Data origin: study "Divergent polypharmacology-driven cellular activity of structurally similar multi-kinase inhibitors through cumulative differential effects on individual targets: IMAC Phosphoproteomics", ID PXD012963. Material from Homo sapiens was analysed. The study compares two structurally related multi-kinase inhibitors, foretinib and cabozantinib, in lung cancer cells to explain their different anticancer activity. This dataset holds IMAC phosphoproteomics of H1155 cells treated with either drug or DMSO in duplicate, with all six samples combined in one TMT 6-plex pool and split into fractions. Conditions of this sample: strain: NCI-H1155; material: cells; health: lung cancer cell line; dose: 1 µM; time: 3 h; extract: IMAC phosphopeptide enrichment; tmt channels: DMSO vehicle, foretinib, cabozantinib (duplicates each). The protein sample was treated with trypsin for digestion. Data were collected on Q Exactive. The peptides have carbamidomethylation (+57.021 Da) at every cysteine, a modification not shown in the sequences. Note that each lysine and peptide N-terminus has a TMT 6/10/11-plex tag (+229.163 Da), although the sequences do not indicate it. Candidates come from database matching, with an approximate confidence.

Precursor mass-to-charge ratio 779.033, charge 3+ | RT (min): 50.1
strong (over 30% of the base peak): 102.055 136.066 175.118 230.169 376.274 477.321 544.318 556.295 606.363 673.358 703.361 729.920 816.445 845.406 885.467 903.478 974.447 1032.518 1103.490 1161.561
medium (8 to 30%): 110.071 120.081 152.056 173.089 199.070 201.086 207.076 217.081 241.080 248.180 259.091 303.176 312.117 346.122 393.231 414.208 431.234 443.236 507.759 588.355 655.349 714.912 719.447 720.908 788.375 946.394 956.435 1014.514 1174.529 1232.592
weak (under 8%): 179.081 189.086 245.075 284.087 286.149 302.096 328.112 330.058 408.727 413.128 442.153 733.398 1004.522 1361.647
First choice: YYFLSEEAEEGDELQQR, probability 99%
Molecular formula: C100[13C]4H152N23[15N]O37
Theoretical neutral mass: 2334.0855 Da
Share of listed intensity explained: 71%
Source protein: Protein Hook homolog 2 (HOOK2, Q96ED9)
Residues: 177-193
Residues the ladder does not order: G11-D12
Interpreted peaks:
y1 175.118
y2 303.176
y3 431.234
y4 544.318
y5 673.358
y7 845.406
y8 974.447
y9 1103.490
y10 1174.529
b1 393.231
b2 556.295
b3 703.361
b4 816.445
b5 903.478
b6 1032.518
b7 1161.561
b8 1232.592
b9 1361.647
y2-NH3 286.149
y3-NH3 414.208
y5-H2O 655.349
y8-H2O 956.435
b5-H2O 885.467
b6-H2O 1014.514
a6 1004.522
internal EA-CO 173.089
internal SE-CO 189.086
internal SE-H2O 199.070
internal EA 201.086
internal SE 217.081
internal EE-H2O 241.080
internal DE 245.075
internal EE 259.091
internal EGD-H2O 284.087
internal EGD 302.096
internal SEE-H2O 328.112
internal SEE 346.122
immonium E 102.055
immonium F 120.081
intact tag 230.169